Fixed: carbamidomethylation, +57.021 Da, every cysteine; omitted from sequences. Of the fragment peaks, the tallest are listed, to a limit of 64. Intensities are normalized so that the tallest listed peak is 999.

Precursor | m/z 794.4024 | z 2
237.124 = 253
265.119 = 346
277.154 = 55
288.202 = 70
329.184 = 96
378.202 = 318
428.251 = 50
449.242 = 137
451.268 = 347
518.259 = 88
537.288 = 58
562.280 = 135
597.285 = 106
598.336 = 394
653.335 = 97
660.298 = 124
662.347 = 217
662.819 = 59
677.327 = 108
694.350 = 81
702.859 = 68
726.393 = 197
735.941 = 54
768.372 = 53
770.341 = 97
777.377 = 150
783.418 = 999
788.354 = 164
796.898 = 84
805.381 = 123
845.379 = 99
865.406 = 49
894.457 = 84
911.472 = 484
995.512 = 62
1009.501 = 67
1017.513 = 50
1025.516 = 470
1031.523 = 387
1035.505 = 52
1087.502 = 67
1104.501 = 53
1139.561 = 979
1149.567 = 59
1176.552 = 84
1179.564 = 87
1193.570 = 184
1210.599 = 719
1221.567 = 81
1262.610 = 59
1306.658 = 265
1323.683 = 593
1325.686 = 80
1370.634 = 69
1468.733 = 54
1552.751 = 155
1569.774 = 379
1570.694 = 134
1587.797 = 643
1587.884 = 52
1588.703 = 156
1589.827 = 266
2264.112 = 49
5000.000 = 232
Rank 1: TYLANNQGQFYIR - firm, 99%
Modifications: none | Calculated mass: 1586.7841 Da | Precursor error: +3.8 ppm | Intensity explained: 68% | Backbone bonds with an ion: 10 of 12 | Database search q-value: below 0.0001 | Measured neutral mass: 1586.790 Da | Residues whose order the peaks leave open: T1-Y2, I12-R13
Ion assignments:
a2 237.124
b2 265.119
internal YL 277.154
y2 288.202
b3 378.202
b4 449.242
y3 451.268
y10-NH3(2+) 597.285
y4 598.336
b6-NH3 660.298
y11(2+) 662.347
b6 677.327
y5 726.393
y6 783.418
b7-NH3 788.354
b7 805.381
b8-NH3 845.379
y7-NH3 894.457
y7 911.472
y8 1025.516
y9 1139.561
y10-NH3 1193.570
y10 1210.599
y11-NH3 1306.658
y11 1323.683
precursor 1587.797

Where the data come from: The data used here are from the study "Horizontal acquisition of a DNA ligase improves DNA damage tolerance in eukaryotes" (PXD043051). Species of origin: Adineta vaga. Recorded for this sample: material: whole animal soluble protein extract. The sample was digested using trypsin. Acquisition instrument: timsTOF Pro.